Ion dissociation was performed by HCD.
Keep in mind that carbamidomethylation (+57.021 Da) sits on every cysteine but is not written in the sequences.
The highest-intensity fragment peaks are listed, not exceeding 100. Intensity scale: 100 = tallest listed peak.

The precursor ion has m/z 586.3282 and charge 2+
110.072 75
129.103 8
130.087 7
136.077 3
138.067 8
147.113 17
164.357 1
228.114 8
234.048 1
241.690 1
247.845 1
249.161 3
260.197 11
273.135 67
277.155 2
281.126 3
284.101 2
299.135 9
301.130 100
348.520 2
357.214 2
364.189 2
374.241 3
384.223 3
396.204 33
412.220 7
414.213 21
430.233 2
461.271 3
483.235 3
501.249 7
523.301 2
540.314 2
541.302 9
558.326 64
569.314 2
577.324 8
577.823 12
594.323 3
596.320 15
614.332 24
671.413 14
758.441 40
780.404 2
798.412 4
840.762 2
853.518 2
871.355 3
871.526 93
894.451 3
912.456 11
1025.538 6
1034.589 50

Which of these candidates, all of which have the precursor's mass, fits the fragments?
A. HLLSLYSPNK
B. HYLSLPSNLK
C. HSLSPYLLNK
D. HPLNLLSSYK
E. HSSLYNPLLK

B - HYLSLPSNLK.

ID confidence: near certain, 99%
Ion assignments:
110.072: immonium H
129.103: y1-H2O
130.087: y1-NH3
136.077: immonium Y
147.113: y1
249.161: YL-CO internal
260.197: y2
273.135: a2
277.155: YL internal
281.126: PSN-H2O internal
299.135: PSN internal
301.130: b2
357.214: y3-NH3
364.189: YLS internal
374.241: y3
396.204: b3-H2O
412.220: LPSN internal
414.213: b3
461.271: y4
483.235: b4-H2O
501.249: b4
540.314: y5-H2O
541.302: y5-NH3
558.326: y5
577.324: p-H2O 2+
577.823: p-NH3 2+
596.320: b5-H2O
614.332: b5
671.413: y6
758.441: y7
780.404: b7-H2O
798.412: b7
853.518: y8-H2O
871.526: y8
894.451: b8-H2O
912.456: b8
1025.538: b9
1034.589: y9